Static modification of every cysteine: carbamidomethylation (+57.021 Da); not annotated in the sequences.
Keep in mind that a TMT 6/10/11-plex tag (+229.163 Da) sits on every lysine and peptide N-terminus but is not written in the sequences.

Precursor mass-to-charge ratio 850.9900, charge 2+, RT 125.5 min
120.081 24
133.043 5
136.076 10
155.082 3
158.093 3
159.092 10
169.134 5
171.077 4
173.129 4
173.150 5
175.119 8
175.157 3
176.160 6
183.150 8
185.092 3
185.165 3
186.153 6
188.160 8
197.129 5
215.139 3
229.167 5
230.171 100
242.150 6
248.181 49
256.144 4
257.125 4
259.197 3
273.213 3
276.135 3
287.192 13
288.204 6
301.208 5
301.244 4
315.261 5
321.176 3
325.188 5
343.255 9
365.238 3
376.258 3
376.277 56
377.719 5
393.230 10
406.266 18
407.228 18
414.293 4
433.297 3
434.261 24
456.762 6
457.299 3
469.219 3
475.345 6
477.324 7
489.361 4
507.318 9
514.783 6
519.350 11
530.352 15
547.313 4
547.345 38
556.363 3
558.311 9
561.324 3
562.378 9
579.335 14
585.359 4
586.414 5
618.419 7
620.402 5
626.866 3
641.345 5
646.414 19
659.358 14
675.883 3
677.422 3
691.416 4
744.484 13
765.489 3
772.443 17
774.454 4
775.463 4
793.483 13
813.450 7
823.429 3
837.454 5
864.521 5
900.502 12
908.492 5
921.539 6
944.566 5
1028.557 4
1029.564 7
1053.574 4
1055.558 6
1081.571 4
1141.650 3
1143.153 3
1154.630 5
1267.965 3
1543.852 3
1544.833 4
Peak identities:
- 376.277: y1 +K
- 507.318: y2 +M
- 620.402: y3 +L
- 837.454: y5 +GC
- 908.492: y6 +A
- 1055.558: y7 +F
- 1154.630: y8 +V
- 287.192: b1 +G
- 434.261: b2 +F
- 547.345: b3 +L
- 646.414: b4 +V
- 793.483: b5 +F
- 864.521: b6 +A
- 921.539: b7 +G
- 1081.571: b8 +C
- 259.197: a1
- 406.266: a2
- 519.350: a3
- 618.419: a4
- 765.489: a5
- 1053.574: a8
- 276.135: int FAG
- 120.081: Imm-F
- 133.043: Imm-C(cam)
- 230.171: whole tag
Candidate: GFLVFAGCLMK (prob. 99%)
PTMs: only the fixed ones | Share of listed intensity explained: 45% | Bond coverage: 10 of 10 | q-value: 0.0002 | Organism: Mus musculus | Neutral mass: 1699.965 Da

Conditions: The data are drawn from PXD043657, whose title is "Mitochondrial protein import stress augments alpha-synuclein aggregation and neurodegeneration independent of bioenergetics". The sample was obtained from Mus musculus. Recorded for this sample: material: spinal cord, Triton X-100 insoluble fraction; extract: 0.5% Triton X-100 insoluble fraction. Digestion was done with trypsin. Analysis was carried out on Orbitrap Fusion Lumos.